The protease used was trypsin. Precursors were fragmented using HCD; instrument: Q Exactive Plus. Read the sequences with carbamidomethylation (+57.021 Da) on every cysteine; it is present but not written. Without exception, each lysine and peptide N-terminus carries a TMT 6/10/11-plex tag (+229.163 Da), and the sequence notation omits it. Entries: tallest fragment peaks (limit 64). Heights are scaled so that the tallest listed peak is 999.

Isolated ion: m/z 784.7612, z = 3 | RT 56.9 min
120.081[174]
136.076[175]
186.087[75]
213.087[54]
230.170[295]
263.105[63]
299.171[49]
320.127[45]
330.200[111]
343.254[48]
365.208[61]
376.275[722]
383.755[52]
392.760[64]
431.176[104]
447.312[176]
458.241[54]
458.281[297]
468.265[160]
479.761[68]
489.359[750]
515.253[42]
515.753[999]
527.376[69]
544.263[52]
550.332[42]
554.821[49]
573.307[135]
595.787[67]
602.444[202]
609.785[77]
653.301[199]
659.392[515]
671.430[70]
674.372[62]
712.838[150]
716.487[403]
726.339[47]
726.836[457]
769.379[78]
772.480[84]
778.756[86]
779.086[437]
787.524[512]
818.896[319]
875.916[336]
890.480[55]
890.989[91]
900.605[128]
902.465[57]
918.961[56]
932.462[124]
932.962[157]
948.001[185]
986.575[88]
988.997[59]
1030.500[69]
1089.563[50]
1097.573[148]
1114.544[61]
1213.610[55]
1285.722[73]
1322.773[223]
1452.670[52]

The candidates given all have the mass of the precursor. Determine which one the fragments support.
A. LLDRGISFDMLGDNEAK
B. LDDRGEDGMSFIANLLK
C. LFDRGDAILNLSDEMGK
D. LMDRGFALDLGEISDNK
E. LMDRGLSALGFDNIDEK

B, sequence LDDRGEDGMSFIANLLK. b and y ions matched in the spectrum: 4 for A, 25 for B, 3 for C, 3 for D and 3 for E.

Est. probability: 0.99
Ions assigned:
  376.275 y1
  489.359 y2
  602.444 y3
  716.487 y4
  787.524 y5
  900.605 y6
  1322.773 y10
  890.480 y14++
  948.001 y15++
  343.254 b1
  458.281 b2
  573.307 b3
  365.208 b4++
  458.241 b6++
  1030.500 b7
  515.753 b7++
  544.263 b8++
  609.785 b9++
  653.301 b10++
  1452.670 b11
  726.836 b11++
  818.896 b13++
  875.916 b14++
  932.462 b15++
  988.997 b16++
  778.756 p-H2O+++
  779.086 p-NH3+++
  186.087 int. AN
  299.171 int. IAN
  120.081 imm. F
  230.170 intact tag
  890.989 y14++ 13C
  932.962 b15++ 13C